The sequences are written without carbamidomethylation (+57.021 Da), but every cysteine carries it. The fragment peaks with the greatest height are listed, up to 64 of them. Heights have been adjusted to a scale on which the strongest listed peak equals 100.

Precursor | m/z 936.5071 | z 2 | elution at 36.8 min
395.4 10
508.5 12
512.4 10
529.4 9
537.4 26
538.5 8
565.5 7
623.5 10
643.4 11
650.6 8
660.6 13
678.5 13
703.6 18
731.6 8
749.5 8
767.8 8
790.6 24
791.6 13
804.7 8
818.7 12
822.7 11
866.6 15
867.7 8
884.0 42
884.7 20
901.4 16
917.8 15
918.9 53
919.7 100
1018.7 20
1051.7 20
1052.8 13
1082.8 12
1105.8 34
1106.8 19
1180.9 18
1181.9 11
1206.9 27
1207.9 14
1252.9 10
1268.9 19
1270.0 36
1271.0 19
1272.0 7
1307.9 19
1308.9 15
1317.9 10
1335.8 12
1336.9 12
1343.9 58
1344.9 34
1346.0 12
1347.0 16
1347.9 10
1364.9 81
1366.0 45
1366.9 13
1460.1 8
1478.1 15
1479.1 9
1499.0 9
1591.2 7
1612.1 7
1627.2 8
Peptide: APILIGTTSVESSEQIAR
Assignment confidence: confident, 99%
Also possible: -
Chemical formula: C80H138N22O29 | Precursor mass error: -0.2 ppm | Explained intensity: 45% | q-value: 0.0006 | From protein: Protein translocase subunit SecA (secA, Q6MUE3) | Order not fixed by the main ion series: P2-I3, S13-I16, A17-R18
Fragment matches: 919.7: y8, 1364.9: y13, 1366.0: y13 isotope, 1105.8: y10, 1206.9: y11, 790.6: y7, 1018.7: y9, 1106.8: y10 isotope, 1307.9: y12, 703.6: y6, 901.4: y17^2+, 1478.1: y14, 1308.9: y12 isotope, 1207.9: y11 isotope, 791.6: y7 isotope, 508.5: b5, 1082.8: b11, 395.4: b4, 1479.1: y14 isotope, 767.8: b8, 1627.2: b16, 749.5: b8-H2O, 1591.2: y15, 565.5: b6

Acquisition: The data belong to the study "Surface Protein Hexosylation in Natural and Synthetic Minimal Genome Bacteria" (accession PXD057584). Species in the dataset: Mycoplasmoides genitalium G37 and Mycoplasma mycoides subsp. capri str. GM12. Sample details: strain: JCVI-Syn3A; material: membrane-enriched cell fraction; genotype: synthetic minimal genome; medium: SP4 medium with 3 mg/mL maltose; time: stationary phase; extract: trypsin/Lys-C digest, C18 cleanup. Digested with trypsin. Analysis was carried out on LTQ Orbitrap Velos Pro. Fragments were measured at unit resolution, so match them within 0.5 m/z.